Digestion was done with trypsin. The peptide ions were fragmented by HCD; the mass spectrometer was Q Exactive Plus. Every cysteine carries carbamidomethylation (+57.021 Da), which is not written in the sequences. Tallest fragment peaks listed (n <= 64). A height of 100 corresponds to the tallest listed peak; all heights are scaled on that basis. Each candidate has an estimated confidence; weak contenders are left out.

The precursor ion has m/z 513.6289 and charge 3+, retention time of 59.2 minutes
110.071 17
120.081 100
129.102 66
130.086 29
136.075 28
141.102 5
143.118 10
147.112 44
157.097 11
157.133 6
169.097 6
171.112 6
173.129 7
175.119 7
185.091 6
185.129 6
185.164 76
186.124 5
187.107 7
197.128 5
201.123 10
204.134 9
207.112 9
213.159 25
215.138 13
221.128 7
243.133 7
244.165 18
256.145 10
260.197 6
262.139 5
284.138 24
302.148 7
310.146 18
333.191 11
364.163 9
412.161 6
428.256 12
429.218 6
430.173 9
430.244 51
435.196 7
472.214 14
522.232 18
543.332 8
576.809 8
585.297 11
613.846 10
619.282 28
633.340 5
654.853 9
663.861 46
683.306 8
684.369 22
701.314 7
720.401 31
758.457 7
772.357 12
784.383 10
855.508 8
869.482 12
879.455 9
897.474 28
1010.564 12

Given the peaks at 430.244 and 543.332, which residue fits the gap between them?
Spacing 113.088 -> leucine or isoleucine (L/I), residue mass 113.084.

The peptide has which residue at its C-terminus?
Lysine, K.

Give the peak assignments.
147.112	y(1)
333.191	y(2)
430.244	y(3)
543.332	y(4)
758.457	y(6)
855.508	y(7)
428.256	y(7)++
663.861	y(11)++
720.401	y(12)++
213.159	b(2)
684.369	b(6)
129.102	y(1)-H2O
130.086	y(1)-NH3
207.112	y(3)-NH3++
654.853	y(11)-H2O++
185.164	a(2)
472.214	int. AERD

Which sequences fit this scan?
VLAERDPSKLPWK
Reliability: 0.99

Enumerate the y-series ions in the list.
y1, y2, y3, y4, y6, y7, y11 and y12.

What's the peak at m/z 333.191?
Peak at m/z 333.191, assigned y(2): the last 2 residues (WK), charge 1+.